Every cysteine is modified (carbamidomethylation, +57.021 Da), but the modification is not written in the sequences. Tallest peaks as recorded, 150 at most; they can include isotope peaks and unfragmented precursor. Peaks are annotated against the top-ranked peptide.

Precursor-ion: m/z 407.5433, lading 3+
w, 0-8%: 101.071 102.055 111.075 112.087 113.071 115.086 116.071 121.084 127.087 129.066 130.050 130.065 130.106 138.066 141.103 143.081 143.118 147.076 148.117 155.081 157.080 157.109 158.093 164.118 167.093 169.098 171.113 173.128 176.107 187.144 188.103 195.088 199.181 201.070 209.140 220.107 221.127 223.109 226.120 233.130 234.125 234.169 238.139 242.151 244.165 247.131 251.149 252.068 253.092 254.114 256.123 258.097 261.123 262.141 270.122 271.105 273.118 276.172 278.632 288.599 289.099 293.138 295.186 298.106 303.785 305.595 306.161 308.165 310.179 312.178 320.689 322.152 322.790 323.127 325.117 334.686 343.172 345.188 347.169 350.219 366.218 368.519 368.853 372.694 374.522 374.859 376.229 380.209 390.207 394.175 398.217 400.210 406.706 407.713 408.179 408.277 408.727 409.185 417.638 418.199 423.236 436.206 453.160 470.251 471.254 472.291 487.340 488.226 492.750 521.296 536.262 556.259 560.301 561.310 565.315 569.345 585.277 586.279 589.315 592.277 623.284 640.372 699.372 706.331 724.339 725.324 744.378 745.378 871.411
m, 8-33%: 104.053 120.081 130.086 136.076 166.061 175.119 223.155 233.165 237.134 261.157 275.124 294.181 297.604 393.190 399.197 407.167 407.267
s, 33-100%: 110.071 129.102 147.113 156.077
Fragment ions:
Imm-H 110.071
Imm-H isotope 111.075
Imm-F 120.081
Imm-F isotope 121.084
y1-H2O 129.102
y1-NH3 130.086
y1 147.113
y1 isotope 148.117
a2 209.140
b2 237.134
b2 isotope 238.139
y2 262.141
b3 350.219
y9+++ 374.522
y9+++ isotope 374.859
int HIF 398.217
y3 399.197
y7++ 436.206
y8++ 492.750
y4 536.262
y5 623.284
y6-H2O 706.331
y6 724.339
y7 871.411
Top candidate: VHIFTSHHDK, firm, 99%
Mods: none | Elemental formula: C55H81N17O15 | Calculated monoisotopic mass: 1219.6098 Da | Error: -1.4 ppm | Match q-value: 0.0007 | Measured neutral mass: 1219.608 Da | Order not fixed by the main ion series: none

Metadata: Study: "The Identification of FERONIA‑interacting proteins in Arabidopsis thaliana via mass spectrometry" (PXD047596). The sample was obtained from Arabidopsis thaliana. The digesting enzyme was trypsin. The measurements used Q Exactive HF-X as the mass spectrometer and HCD for fragmentation.